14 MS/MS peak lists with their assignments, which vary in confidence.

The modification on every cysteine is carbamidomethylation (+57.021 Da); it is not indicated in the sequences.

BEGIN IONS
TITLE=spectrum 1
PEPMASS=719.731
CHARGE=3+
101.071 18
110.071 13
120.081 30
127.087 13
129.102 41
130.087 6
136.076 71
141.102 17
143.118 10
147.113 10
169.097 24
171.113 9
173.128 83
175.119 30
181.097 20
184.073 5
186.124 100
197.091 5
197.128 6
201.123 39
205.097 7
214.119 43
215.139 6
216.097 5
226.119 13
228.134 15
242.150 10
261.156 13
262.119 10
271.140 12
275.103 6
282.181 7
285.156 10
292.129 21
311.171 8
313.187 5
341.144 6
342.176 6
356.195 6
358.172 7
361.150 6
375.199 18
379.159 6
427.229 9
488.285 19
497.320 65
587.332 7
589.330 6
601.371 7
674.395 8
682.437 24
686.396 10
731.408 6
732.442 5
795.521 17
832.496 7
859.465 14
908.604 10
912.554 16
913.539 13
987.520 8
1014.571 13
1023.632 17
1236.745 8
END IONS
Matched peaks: {"120.081": "imm(F)", "129.102": "y1-H2O", "130.087": "y1-NH3", "147.113": "y1", "186.124": "a2", "197.091": "b2-NH3", "214.119": "b2", "228.134": "internal GIG", "261.156": "y2", "262.119": "internal GFG", "271.140": "b3", "342.176": "internal LNN", "358.172": "y3-NH3", "375.199": "y3", "488.285": "y4", "601.371": "y5", "912.554": "y8"}
Shortlist:
  NVGFGIGLENKDPTLILNNK at M+1 (probable)
Elemental formula: C96H158N26O30; Intensity explained: 33%; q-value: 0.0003

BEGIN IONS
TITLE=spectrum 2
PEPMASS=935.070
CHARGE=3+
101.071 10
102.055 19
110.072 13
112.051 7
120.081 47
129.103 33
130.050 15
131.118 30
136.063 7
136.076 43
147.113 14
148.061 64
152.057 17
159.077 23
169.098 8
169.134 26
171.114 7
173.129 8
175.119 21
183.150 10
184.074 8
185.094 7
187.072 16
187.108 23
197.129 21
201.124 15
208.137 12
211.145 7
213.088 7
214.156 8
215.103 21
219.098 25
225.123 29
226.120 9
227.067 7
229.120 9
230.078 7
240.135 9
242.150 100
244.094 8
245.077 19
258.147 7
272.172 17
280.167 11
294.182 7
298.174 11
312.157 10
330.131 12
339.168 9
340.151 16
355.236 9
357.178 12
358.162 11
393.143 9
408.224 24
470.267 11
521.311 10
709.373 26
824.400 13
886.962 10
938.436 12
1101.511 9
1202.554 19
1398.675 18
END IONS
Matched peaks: {"102.055": "a1", "130.050": "y1-H2O", "136.076": "imm(Y)", "148.061": "y1", "219.098": "y2", "227.067": "b2-H2O", "244.094": "internal AGD", "245.077": "b2", "330.131": "internal DVD", "340.151": "b3-H2O", "357.178": "internal EVAG", "358.162": "b3", "393.143": "internal DYN"}
Shortlist:
  EDLASLEKDYEEVAGDYNDVDVDAE (possible)

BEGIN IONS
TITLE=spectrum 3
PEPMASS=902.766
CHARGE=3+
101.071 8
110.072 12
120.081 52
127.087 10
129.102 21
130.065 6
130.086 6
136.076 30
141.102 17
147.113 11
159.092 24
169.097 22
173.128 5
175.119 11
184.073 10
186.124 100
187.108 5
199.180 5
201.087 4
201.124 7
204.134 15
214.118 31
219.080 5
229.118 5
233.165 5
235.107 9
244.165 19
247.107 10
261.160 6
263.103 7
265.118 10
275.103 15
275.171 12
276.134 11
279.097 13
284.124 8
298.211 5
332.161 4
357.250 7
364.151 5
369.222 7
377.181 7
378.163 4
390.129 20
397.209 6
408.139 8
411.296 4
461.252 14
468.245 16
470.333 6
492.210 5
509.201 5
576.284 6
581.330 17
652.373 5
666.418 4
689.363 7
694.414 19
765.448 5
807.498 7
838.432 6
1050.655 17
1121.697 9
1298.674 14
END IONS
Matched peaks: {"110.072": "imm(H)", "120.081": "imm(F)", "129.102": "y1-H2O", "130.086": "y1-NH3", "136.076": "imm(Y)", "147.113": "y1", "159.092": "imm(W)", "173.128": "internal VT-CO", "186.124": "a2", "187.108": "y2-NH3", "201.124": "internal VT", "204.134": "y2", "214.118": "b2", "229.118": "internal LD", "233.165": "internal FL-CO", "235.107": "internal DF-CO", "261.160": "internal FL", "263.103": "internal DF", "275.171": "y3", "279.097": "internal YD", "364.151": "internal TDF", "377.181": "b3", "378.163": "internal VYD", "461.252": "y4", "492.210": "b4", "576.284": "y5", "689.363": "y6", "1298.674": "y13"}
Shortlist:
  NVYDVTDFLDSHPGGADLVLDWAGK at M+2 (probable)
Elemental formula: C122H178N30O40; Intensity explained: 56%; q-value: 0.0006

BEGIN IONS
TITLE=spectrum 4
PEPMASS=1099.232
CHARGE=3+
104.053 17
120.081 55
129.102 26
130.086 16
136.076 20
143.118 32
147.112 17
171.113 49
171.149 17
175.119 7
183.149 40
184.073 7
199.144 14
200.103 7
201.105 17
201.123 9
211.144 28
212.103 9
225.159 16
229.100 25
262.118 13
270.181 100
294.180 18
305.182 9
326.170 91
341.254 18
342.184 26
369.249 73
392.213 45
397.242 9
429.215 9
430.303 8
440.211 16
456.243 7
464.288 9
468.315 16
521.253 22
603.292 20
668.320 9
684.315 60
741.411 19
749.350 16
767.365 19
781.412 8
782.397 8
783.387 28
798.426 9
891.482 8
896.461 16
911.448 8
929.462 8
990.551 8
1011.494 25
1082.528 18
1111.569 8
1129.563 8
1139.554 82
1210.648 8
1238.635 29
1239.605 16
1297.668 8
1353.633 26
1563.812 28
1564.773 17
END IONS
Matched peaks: {"104.053": "imm(M)", "120.081": "imm(F)", "129.102": "y1-H2O", "130.086": "y1-NH3", "136.076": "imm(Y)", "143.118": "a2", "147.112": "y1", "171.113": "b2", "171.149": "internal VV-CO", "183.149": "internal PL-CO", "199.144": "internal VV", "201.105": "internal PM-CO", "201.123": "internal LS", "211.144": "internal PL", "212.103": "internal NP", "229.100": "internal PM", "262.118": "internal FN", "270.181": "b3", "305.182": "y3", "326.170": "internal PLD", "341.254": "a4", "342.184": "internal PML", "369.249": "b4", "392.213": "y4", "429.215": "internal MLSP", "440.211": "internal NPLD", "468.315": "b5", "521.253": "y5", "603.292": "internal PMLFN", "668.320": "y13-H2O(2+)", "684.315": "y6", "781.412": "b8-NH3", "782.397": "y15(2+)", "783.387": "y7", "798.426": "b8", "896.461": "y8", "911.448": "b9-H2O", "929.462": "b9", "1011.494": "y9", "1082.528": "y10", "1111.569": "b11-H2O", "1139.554": "y11", "1238.635": "y12", "1353.633": "y13", "1563.812": "y15"}
Shortlist:
  AVVVVDNTMLSPMLFNPLDVGADIVYESGTK at M+1 (probable)
  AVVVVDNTMLSPMLFN[Deamidated]PLDVGADIVYESGTK (unlikely)
Either deamidation, or the instrument picked a heavier isotope.
Elemental formula: C147H236N34O47S2; Intensity explained: 85%; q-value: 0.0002

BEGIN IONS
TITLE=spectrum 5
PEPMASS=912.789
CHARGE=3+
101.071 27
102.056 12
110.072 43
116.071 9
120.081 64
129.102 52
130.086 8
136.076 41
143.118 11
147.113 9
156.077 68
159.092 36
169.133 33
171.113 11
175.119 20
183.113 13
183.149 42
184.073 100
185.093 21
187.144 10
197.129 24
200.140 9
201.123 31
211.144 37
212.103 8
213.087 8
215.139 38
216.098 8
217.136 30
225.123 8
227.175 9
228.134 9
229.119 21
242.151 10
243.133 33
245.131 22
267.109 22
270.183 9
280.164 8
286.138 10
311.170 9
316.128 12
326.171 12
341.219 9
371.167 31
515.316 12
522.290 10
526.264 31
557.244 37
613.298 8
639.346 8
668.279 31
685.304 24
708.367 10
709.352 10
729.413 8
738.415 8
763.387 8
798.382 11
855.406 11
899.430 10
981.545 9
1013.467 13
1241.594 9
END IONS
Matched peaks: {"101.071": "imm(Q)", "102.056": "a1", "110.072": "imm(H)", "156.077": "y1", "159.092": "imm(W)", "215.139": "a2", "225.123": "b2-H2O", "243.133": "b2", "267.109": "y2-NH3", "286.138": "internal GID", "371.167": "y3", "522.290": "b5-H2O", "526.264": "internal PLWE", "557.244": "y4", "639.346": "internal PLWEL", "668.279": "y5-NH3", "685.304": "y5", "708.367": "b6-H2O", "738.415": "internal PLWELV", "798.382": "y6", "899.430": "y7", "1013.467": "y8", "1241.594": "y10"}
Shortlist:
  ELSPLWELVQ[Deamidated]EGIDLNTIQWSQH (possible)
  ELSPLWELVQEGIDLNTIQWSQH at M+1 (possible)
Either deamidation, or the instrument picked a heavier isotope.

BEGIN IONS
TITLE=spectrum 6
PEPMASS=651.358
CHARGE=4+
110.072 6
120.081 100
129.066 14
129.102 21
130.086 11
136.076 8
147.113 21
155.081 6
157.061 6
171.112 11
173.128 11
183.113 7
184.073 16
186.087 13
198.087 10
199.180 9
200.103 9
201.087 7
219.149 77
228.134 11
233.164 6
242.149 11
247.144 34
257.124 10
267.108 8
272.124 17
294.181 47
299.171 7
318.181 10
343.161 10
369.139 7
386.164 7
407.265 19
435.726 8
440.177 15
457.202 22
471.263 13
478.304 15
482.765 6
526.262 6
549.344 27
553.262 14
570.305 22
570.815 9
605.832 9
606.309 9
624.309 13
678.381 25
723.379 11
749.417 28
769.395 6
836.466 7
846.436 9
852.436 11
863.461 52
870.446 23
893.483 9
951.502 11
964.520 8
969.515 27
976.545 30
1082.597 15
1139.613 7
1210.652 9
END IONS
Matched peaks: {"110.072": "imm(H)", "120.081": "imm(F)", "129.066": "internal GA", "129.102": "y1-H2O", "130.086": "y1-NH3", "147.113": "y1", "171.112": "internal VA", "186.087": "internal NA", "200.103": "internal GAA", "201.087": "internal AE", "219.149": "a2", "228.134": "internal LN", "242.149": "internal IGA", "247.144": "b2", "257.124": "internal GAAG", "272.124": "internal AEA", "294.181": "y2", "299.171": "internal LNA", "318.181": "b3", "343.161": "internal AEAA", "386.164": "internal NAEA", "407.265": "y3", "435.726": "b8(2+)", "478.304": "y4", "549.344": "y5", "605.832": "b12(2+)", "678.381": "y6", "723.379": "y15-NH3(2+)", "749.417": "y7", "769.395": "b7", "846.436": "y8-NH3", "852.436": "b8-H2O", "863.461": "y8", "870.446": "b8", "951.502": "b9-H2O", "969.515": "b9", "976.545": "y9", "1082.597": "b10", "1139.613": "b11", "1210.652": "b12"}
Shortlist:
  FVALSHNTVIGAAGSSILNAEAAIFK at M+1 (confident)
Elemental formula: C118H189N31O35; Intensity explained: 76%; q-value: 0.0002

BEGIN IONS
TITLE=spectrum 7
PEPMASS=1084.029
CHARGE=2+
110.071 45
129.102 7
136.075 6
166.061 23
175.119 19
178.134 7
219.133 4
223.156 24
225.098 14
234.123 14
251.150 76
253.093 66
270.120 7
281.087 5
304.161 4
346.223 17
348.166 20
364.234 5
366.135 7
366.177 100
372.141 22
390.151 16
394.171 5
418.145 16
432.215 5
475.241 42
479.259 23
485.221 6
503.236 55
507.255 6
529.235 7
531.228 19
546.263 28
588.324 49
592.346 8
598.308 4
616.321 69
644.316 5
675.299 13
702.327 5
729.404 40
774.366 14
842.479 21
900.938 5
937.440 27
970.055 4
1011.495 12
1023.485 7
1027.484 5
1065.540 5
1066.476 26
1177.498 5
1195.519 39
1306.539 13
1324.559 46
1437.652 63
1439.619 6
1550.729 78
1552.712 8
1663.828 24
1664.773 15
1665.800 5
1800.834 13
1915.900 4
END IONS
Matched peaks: {"110.071": "imm(H)", "136.075": "imm(Y)", "175.119": "y1", "223.156": "a2", "225.098": "internal HD-CO", "251.150": "b2", "253.093": "internal HD", "304.161": "y2", "348.166": "b3-H2O", "364.234": "internal HLL", "366.177": "b3", "390.151": "internal HDH", "432.215": "y3", "475.241": "a4", "479.259": "internal DHLL", "485.221": "b4-H2O", "503.236": "b4", "529.235": "y4-NH3", "546.263": "y4", "588.324": "a5", "598.308": "b5-H2O", "616.321": "b5", "675.299": "y5", "729.404": "b6", "774.366": "y6", "842.479": "b7", "900.938": "y14(2+)", "937.440": "y7", "1066.476": "y8", "1177.498": "y9-H2O", "1195.519": "y9", "1306.539": "y10-H2O", "1324.559": "y10", "1437.652": "y11", "1550.729": "y12", "1663.828": "y13", "1915.900": "y15"}
Shortlist:
  IHDHLLLEEEYVENQER at M+1 (confident)
Elemental formula: C94H144N26O33; Intensity explained: 81%; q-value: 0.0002

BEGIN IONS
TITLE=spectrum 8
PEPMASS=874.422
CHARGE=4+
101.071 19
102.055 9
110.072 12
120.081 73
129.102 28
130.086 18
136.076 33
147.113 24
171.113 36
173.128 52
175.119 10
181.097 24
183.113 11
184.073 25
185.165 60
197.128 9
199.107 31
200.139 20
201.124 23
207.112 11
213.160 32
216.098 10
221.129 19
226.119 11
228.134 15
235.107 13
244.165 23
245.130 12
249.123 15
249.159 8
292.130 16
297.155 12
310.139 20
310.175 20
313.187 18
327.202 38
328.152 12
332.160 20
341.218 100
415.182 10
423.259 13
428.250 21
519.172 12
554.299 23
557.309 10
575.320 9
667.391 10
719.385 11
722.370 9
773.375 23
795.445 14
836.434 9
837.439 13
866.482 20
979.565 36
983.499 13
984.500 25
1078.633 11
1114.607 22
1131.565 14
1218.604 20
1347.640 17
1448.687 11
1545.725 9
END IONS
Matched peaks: {"101.071": "imm(Q)", "110.072": "imm(H)", "120.081": "imm(F)", "129.102": "y1-H2O", "130.086": "y1-NH3", "136.076": "imm(Y)", "147.113": "y1", "185.165": "a2", "213.160": "b2", "310.175": "y2", "313.187": "internal LAQ", "327.202": "b3", "341.218": "internal QVL", "423.259": "y3", "554.299": "y4", "667.391": "y5", "795.445": "y6", "866.482": "y7", "979.565": "y8", "1078.633": "y9"}
Shortlist:
  LVNLGCATGHSSFVM[Oxidation]SCSFTN[Deamidated]QVLAQIMLYK at M+1 (possible)
  LVNLGCATGHSSFVM[Oxidation]SCSFTNQVLAQIMLYK at M+2 (unlikely)
  LVNLGCATGHSSFVM[Oxidation]SCSFTNQ[Deamidated]VLAQIMLYK at M+1 (unlikely)
Either deamidation, or the instrument picked a heavier isotope.

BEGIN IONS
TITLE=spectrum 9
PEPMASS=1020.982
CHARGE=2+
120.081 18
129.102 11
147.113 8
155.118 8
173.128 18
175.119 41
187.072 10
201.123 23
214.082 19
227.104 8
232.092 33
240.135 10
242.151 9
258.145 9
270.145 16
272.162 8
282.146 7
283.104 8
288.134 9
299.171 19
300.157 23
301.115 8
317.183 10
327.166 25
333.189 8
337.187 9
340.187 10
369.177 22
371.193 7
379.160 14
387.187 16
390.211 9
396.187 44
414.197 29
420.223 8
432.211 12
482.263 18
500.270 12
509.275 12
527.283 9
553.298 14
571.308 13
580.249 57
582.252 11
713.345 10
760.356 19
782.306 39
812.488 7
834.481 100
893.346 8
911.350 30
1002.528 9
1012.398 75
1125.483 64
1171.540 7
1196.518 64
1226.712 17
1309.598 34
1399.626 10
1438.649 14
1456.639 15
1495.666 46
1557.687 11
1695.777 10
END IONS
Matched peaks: {"173.128": "internal SI-CO", "175.119": "y1", "187.072": "internal GE", "201.123": "internal SI", "214.082": "b3-H2O", "232.092": "b3", "240.135": "internal GSI-H2O", "258.145": "internal GSI", "282.146": "internal LGE-H2O", "300.157": "internal LGE", "327.166": "b4-H2O", "333.189": "y3", "371.193": "internal GELA", "387.187": "internal SLGE", "414.197": "b5-H2O", "420.223": "y4", "432.211": "b5", "527.283": "b6-H2O", "580.249": "y5", "713.345": "b8-H2O", "782.306": "y7", "893.346": "y8-H2O", "911.350": "y8", "1012.398": "y9", "1125.483": "y10", "1196.518": "y11", "1309.598": "y12", "1438.649": "y13", "1495.666": "y14", "1695.777": "y16"}
Shortlist:
  SGSISLGELALTESDCSSAR at M+1 (confident)
Elemental formula: C81H138N24O35S; Intensity explained: 59%; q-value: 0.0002

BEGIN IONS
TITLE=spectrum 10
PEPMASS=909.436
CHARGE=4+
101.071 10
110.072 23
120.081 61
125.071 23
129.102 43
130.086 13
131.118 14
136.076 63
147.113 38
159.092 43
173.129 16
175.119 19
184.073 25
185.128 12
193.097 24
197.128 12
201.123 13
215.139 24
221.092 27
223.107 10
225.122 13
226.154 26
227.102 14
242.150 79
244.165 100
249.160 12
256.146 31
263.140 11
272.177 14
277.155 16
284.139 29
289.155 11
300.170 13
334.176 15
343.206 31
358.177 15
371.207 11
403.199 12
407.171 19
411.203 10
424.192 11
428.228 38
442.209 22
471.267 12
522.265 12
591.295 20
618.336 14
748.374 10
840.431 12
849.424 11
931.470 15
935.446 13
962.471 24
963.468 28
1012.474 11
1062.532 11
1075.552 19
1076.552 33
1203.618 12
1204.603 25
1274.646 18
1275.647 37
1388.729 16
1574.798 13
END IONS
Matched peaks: {"110.072": "imm(H)", "120.081": "imm(F)", "129.102": "y1-H2O", "130.086": "y1-NH3", "136.076": "imm(Y)", "147.113": "y1", "159.092": "imm(W)", "193.097": "a2", "221.092": "b2", "226.154": "y2-H2O", "244.165": "y2", "334.176": "b3", "442.209": "internal PWGT", "1076.552": "b10"}
Shortlist:
  GYLTSLPWGTPDAVYHGPTSFMPHTEDVYAVPK at M+1 (possible)

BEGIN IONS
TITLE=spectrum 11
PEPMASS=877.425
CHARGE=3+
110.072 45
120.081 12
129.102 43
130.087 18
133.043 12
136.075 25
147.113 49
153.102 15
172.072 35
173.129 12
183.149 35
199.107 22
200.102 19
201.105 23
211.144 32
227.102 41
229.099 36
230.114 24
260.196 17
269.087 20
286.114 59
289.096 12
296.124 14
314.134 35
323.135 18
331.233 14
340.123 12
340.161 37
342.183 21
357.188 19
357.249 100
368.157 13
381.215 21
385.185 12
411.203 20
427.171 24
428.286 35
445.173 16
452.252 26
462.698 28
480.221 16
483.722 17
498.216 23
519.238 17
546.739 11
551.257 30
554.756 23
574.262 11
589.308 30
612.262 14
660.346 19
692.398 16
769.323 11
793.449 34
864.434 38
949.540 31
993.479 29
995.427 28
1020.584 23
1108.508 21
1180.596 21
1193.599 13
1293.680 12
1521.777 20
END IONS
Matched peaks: {"110.072": "imm(H)", "129.102": "y1-H2O", "130.087": "y1-NH3", "133.043": "imm(C(cam))", "136.075": "imm(Y)", "147.113": "y1", "183.149": "a2", "211.144": "b2", "260.196": "y2", "289.096": "internal CAG", "296.124": "internal PES-H2O", "314.134": "internal PES", "342.183": "internal PML", "357.249": "y3", "428.286": "y4", "445.173": "internal PESM", "480.221": "internal PSSHA", "483.722": "b9(2+)", "519.238": "b10(2+)", "551.257": "internal PSSHAA", "554.756": "b11(2+)", "692.398": "y6", "793.449": "y7", "949.540": "y9", "1020.584": "y10", "1108.508": "b11", "1180.596": "y11", "1293.680": "y12", "1521.777": "y14"}
Shortlist:
  IPESMPSSHAAPMLCAGVTTYAPLK at M+1 (confident)
Elemental formula: C115H185N29O35S3; Intensity explained: 50%; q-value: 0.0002

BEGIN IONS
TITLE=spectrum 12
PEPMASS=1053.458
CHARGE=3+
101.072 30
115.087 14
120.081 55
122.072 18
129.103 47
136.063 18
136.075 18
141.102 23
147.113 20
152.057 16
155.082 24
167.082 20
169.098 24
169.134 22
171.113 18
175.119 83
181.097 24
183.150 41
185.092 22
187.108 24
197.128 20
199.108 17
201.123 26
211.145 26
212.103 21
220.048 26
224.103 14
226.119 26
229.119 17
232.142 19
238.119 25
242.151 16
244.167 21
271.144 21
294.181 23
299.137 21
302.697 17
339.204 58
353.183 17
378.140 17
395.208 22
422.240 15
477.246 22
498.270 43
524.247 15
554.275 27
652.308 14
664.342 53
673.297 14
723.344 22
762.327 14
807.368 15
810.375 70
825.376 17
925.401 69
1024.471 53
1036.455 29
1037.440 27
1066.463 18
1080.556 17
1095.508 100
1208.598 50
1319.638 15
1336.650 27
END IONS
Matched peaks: {"101.072": "a1", "136.075": "imm(Y)", "175.119": "y1", "232.142": "y2", "339.204": "internal PLQ", "395.208": "y3", "524.247": "y4", "652.308": "y5", "723.344": "y6", "810.375": "y7", "925.401": "y8", "1024.471": "y9", "1037.440": "b9", "1095.508": "y10", "1208.598": "y11", "1336.650": "y12"}
Shortlist:
  QNS[Phospho]TATKEPS[Phospho]VAGT[Phospho]PLQIAVDSAQEYGR (unlikely)
  QNST[Phospho]ATKEPS[Phospho]VAGT[Phospho]PLQIAVDSAQEYGR (unlikely)
  QNS[Phospho]TAT[Phospho]KEPSVAGT[Phospho]PLQIAVDSAQEYGR (unlikely)
  QNS[Phospho]T[Phospho]ATKEPSVAGT[Phospho]PLQIAVDSAQEYGR (unlikely)
Positional isomers that this scan does not fully resolve.

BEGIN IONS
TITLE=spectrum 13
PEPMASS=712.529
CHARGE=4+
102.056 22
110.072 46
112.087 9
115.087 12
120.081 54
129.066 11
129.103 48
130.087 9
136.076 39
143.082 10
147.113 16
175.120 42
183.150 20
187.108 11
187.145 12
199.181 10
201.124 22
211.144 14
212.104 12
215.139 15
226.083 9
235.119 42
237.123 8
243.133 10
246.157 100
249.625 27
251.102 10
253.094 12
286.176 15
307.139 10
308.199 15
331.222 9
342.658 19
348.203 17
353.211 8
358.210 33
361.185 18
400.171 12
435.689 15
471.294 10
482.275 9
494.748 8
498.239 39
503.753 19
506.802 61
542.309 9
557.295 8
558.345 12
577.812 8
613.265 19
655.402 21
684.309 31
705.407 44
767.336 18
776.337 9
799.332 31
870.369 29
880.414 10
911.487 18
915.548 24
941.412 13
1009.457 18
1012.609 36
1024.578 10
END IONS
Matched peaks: {"110.072": "imm(H)", "112.087": "imm(R-NH3)", "120.081": "imm(F)", "175.120": "y1", "246.157": "y2", "249.625": "y4(2+)", "307.139": "y5(2+)", "342.658": "y6(2+)", "361.185": "y3", "400.171": "y7(2+)", "435.689": "y8(2+)", "498.239": "y4", "613.265": "y5", "684.309": "y6", "799.332": "y7", "870.369": "y8", "941.412": "y9"}
Shortlist:
  S[Phospho]SSFHRPRS[Phospho]PSMDDSAAADADHDAR at M+1 (unlikely)
  SS[Phospho]SFHRPRS[Phospho]PSMDDSAAADADHDAR at M+1 (unlikely)
  S[Phospho]S[Phospho]SFHRPRSPSMDDSAAADADHDAR at M+1 (unlikely)
  SSS[Phospho]FHRPRS[Phospho]PSMDDSAAADADHDAR at M+1 (unlikely)
Positional isomers that this scan does not fully resolve.

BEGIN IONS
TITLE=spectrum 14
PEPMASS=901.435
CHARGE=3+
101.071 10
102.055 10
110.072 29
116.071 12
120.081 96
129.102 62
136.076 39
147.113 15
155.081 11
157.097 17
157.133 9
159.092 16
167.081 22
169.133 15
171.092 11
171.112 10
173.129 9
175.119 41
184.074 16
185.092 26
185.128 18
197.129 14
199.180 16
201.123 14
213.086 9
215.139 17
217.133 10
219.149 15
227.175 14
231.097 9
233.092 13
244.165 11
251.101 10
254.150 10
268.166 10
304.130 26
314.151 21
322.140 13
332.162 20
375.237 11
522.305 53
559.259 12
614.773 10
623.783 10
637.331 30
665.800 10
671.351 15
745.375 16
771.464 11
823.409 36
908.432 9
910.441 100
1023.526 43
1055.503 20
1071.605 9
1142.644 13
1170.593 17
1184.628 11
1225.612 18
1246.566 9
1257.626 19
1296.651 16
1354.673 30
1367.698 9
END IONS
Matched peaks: {"102.055": "imm(E)", "110.072": "imm(H)", "120.081": "imm(F)", "136.076": "imm(Y)", "157.097": "internal PS-CO", "159.092": "imm(W)", "167.081": "internal PS-H2O", "173.129": "internal LS-CO", "175.119": "y1", "185.092": "internal PS", "201.123": "internal LS", "213.086": "internal ET-H2O", "231.097": "internal ET", "314.151": "internal PSF-H2O", "332.162": "internal PSF", "375.237": "y3", "522.305": "y4", "559.259": "b9(2+)", "614.773": "b10-H2O(2+)", "623.783": "b10(2+)", "637.331": "y5", "665.800": "b11-NH3(2+)", "671.351": "b5", "823.409": "y6", "910.441": "y7", "1023.526": "y8", "1170.593": "y9", "1246.566": "b10", "1257.626": "y10", "1354.673": "y11"}
Shortlist:
  KIEYHTDETETPSFLSWDFSLR at M+1 (confident)
Elemental formula: C123H177N29O40; Intensity explained: 61%; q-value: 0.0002

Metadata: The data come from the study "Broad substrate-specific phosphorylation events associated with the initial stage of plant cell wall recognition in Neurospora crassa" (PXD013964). The origin of the sample is Neurospora crassa. The proteins had been digested by trypsin. The measurements were made on Q Exactive.